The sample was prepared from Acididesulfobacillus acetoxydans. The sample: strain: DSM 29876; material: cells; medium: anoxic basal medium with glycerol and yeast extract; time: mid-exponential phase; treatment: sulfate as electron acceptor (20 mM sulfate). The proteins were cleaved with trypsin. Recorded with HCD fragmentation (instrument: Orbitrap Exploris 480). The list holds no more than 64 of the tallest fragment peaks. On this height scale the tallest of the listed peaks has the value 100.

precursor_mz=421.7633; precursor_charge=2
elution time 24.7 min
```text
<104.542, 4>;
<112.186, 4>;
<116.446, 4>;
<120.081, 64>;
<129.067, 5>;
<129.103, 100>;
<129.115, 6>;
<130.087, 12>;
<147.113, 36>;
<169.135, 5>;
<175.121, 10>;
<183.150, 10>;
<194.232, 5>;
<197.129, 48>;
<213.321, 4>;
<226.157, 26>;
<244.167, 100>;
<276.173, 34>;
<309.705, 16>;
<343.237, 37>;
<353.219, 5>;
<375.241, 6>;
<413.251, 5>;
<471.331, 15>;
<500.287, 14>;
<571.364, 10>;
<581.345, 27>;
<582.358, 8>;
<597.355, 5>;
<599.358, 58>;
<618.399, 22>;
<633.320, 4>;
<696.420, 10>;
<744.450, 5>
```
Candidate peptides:
1. (pyro)-QIFKVPK: 0.99
Modifications: cyclisation to pyroglutamate on the N-terminus
Chemical formula: C42H67N9O9
Monoisotopic mass: 841.5062 Da
Error: +7.0 ppm
Share of listed intensity explained: 88%
Bonds covered: 5 of 6
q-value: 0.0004
Order not fixed by the main ion series: Q1-I2
Annotated peaks:
m/z 120.081: imm. F
m/z 129.103: y1-H2O
m/z 130.087: y1-NH3
m/z 147.113: y1
m/z 197.129: a2
m/z 226.157: y2-H2O
m/z 244.167: y2
m/z 276.173: internal-FK
m/z 309.705: y5(2+)
m/z 343.237: y3
m/z 375.241: internal-FKV
m/z 413.251: precursor-NH3(2+)
m/z 471.331: y4
m/z 500.287: b4
m/z 571.364: a5
m/z 581.345: b5-H2O
m/z 599.358: b5
m/z 618.399: y5
m/z 696.420: b6